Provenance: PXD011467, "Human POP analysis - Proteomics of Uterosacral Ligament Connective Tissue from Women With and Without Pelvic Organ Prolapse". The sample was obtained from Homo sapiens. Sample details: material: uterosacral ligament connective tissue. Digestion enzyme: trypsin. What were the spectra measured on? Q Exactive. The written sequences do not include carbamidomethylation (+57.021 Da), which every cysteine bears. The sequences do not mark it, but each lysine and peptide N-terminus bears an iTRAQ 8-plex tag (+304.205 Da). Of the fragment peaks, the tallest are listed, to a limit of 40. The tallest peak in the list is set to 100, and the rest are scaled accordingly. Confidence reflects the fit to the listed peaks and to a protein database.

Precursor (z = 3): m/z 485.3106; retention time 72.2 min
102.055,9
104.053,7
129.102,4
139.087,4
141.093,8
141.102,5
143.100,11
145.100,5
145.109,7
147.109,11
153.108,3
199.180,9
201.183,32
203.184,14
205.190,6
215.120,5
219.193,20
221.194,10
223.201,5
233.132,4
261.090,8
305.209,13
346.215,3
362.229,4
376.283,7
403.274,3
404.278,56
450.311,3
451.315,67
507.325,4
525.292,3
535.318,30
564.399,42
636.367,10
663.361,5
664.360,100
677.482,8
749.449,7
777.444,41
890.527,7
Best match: VMELLLK
Probability: 99%
Also possible: none
Monoisotopic mass: 1452.9199 Da
Neutral mass: 1452.910 Da
Peak annotations:
y1 +K: 451.315
y2 +L: 564.399
y3 +L: 677.482
b1 +V: 404.278
b2 +M: 535.318
b3 +E: 664.360
b4 +L: 777.444
b5 +L: 890.527
a1: 376.283
a2: 507.325
a3: 636.367
a4: 749.449
int(ME): 261.090
immonium E: 102.055
immonium M: 104.053
intact tag: 305.209